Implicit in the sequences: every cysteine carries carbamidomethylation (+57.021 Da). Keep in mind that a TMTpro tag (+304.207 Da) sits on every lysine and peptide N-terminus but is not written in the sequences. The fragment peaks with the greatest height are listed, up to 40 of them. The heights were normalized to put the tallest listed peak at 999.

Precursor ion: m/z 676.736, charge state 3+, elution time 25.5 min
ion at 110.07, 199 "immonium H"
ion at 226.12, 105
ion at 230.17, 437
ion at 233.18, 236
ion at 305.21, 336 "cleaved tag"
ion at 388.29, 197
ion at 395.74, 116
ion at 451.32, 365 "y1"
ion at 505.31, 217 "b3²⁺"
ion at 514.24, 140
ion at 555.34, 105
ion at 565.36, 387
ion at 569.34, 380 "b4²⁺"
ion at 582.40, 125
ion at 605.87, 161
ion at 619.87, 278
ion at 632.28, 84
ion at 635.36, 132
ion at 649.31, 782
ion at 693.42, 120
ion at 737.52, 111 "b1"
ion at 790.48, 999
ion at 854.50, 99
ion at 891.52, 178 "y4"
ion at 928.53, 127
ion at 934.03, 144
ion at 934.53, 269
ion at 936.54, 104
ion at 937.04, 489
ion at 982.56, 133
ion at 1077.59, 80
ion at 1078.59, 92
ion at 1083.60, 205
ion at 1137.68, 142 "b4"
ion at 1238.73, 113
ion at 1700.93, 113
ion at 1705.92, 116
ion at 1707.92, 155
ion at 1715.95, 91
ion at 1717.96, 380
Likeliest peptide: KE(me)EQRHM(ox)K (toss-up) / KEE(me)QRHM(ox)K (toss-up)
Localization is not certain.
Species: Homo sapiens; Precursor neutral mass: 2027.186 Da

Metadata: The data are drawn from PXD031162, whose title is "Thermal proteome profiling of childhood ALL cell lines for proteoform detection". Organism: Homo sapiens. Sample details: material: cells; health: childhood B cell precursor acute lymphoblastic leukemia; extract: soluble protein after heat treatment; fraction: 55. enzyme=trypsin. Spectra from Q Exactive HF, fragmentation method HCD.